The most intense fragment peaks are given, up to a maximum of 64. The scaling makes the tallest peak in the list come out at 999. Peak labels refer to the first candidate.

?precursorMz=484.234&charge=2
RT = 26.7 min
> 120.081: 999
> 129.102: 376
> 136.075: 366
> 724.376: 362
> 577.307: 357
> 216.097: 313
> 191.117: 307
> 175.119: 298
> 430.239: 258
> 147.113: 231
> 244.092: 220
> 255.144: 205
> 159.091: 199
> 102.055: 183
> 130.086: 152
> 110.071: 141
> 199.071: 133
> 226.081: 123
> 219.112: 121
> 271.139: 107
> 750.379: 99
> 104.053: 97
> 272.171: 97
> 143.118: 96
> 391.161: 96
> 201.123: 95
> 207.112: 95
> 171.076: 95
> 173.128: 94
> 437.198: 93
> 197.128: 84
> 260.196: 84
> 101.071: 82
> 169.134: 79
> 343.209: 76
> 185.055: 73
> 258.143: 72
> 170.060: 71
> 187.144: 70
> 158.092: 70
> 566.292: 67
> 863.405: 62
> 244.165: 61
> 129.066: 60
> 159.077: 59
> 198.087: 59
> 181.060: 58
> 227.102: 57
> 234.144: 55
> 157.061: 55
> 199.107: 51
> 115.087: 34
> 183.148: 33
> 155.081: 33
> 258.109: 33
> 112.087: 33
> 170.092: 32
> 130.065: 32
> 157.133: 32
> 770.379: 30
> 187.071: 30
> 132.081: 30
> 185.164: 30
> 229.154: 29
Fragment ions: y1 = 175.119; y2 = 272.171; y3 = 343.209; y4 = 430.239; y5 = 577.307; y6 = 724.376; b2 = 244.092; b3 = 391.161; y1-NH3 = 158.092; y2-NH3 = 255.144; y4-NH3 2+ = 207.112; b2-H2O = 226.081; a2 = 216.097; int SA = 159.077; E immonium = 102.055; R-NH3 immonium = 112.087; F immonium = 120.081
Best candidate: NEFFSAPR (prob. 99%)
Modified residues: none; Molecular formula: C44H62N12O13; Calculated monoisotopic mass: 966.4559 Da; Bond coverage: 6 of 7; Neutral mass: 966.453 Da

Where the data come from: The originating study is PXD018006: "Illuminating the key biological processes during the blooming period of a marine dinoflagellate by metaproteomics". Species: Prorocentrum donghaiense. Trypsin digestion, Strata-X C18 desalting, high-pH reversed-phase fractionation into 10 fractions, each analysed twice by nano-LC-MS/MS on a Q Exactive HF, data-dependent top-30 acquisition, label-free. Sample details: material: cells (field phytoplankton); setting: coastal sea, dinoflagellate bloom area; extract: tryptic peptides, high-pH reversed-phase fraction. Enzyme: trypsin. The instrument in this experiment was Q Exactive HF; ions were fragmented by HCD.